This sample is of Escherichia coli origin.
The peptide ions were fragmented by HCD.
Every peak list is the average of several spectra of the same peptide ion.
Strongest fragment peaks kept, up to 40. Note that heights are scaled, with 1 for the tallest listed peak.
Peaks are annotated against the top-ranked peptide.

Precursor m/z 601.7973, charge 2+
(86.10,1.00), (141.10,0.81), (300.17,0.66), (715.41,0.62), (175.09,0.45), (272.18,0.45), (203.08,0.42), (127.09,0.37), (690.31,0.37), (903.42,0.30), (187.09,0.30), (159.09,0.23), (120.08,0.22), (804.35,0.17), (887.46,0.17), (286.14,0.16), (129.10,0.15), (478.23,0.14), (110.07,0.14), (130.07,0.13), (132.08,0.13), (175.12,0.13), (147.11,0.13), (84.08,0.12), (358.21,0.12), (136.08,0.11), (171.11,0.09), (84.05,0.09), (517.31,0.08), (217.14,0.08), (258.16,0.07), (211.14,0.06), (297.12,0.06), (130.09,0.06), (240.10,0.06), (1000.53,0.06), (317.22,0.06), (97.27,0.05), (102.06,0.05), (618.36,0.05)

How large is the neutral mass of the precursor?
Using (m/z − 1.00728) × 2, the mass is 1201.580 Da.

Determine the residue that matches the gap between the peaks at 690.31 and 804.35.
Taking the difference yields 114.04, in agreement with asparagine (N), residue mass 114.04.

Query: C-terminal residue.
Lysine, i.e. K.

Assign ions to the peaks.
147.11	y1
317.22	y3
478.23	y4
690.31	y6
804.35	y7
903.42	y8
300.17	b2
129.10	y1-H2O
130.09	y1-NH3
272.18	a2
171.11	int(GL)
84.08	K-NH3 immonium
86.10	L/I immonium
159.09	W immonium

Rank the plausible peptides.
LWVNPDC[Carboxymethyl]GLK
Chance of being right: 0.99